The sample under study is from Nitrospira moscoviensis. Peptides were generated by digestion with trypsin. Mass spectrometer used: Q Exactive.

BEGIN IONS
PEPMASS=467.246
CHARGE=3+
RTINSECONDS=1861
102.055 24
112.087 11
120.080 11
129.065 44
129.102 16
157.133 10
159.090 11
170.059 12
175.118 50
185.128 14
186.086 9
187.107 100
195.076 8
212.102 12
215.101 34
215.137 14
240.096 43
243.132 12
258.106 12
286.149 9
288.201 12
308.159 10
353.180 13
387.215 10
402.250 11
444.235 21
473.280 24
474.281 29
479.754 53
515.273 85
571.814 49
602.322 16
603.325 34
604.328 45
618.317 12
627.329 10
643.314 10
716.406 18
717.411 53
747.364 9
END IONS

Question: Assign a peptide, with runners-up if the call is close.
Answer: EQLAANLEEARR (99%)

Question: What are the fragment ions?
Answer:
102.055	a1
112.087	Imm-R-NH3
175.118	y1
240.096	b2-H2O
258.106	b2
353.180	b3-H2O
387.215	y6++
444.235	y7++
479.754	y8++
515.273	y9++
571.814	y10++
627.329	y11-NH3++
643.314	y5-NH3